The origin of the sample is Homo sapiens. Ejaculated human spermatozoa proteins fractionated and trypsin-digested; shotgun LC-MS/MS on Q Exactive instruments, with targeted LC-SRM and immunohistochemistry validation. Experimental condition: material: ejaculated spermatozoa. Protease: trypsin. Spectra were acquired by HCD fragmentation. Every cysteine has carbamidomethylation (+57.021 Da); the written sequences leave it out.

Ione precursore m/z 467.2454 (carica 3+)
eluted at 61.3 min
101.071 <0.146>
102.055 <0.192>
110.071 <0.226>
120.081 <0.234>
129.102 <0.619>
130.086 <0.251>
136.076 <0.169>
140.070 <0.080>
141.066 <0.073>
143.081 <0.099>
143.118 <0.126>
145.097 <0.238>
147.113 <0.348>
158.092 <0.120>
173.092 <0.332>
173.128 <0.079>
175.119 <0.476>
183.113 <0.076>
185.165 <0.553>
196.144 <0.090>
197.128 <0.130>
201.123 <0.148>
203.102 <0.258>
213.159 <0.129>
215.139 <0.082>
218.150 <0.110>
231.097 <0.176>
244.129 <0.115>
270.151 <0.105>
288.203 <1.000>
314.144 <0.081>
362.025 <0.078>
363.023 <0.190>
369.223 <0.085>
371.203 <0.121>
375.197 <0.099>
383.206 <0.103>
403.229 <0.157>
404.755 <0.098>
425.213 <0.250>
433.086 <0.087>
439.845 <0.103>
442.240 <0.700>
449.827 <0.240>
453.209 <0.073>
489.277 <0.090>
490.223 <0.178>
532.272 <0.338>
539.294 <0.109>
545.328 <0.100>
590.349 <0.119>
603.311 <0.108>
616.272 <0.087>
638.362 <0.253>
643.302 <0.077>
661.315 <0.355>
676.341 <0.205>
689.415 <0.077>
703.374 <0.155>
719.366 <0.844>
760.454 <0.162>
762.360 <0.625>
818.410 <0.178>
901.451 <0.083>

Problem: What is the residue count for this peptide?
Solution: It contains 12 residues.

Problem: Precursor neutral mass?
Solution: From (m/z − 1.00728) × 3 we get 1398.714 Da.

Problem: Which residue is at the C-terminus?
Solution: Arginine (R)

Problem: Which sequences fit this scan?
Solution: KQNAPVTEEDLR
Assignment confidence: secure, 99%

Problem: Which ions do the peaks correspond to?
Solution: y1 = 175.12; y2 = 288.20; y3 = 403.23; y4 = 532.27; y5 = 661.32; y6 = 762.36; b3 = 371.20; b4 = 442.24; b5 = 539.29; b5^2+ = 270.15; b6 = 638.36; y1-17 = 158.09; y5-18 = 643.30; b2-18^2+ = 120.08; b4-17 = 425.21; QNA internal = 314.14; Imm-Q = 101.07; Imm-E = 102.06

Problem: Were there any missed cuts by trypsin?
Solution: Yes, 1; the enzyme did not cut after K1.

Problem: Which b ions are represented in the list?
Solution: b3, b4, b5 and b6.

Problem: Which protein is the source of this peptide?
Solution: Dynein axonemal heavy chain 12 (DNAH12, Q6ZR08), residues 2169 to 2180.

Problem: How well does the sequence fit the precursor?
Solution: Since the calculated m/z is 467.2440, the error works out to +2.9 ppm.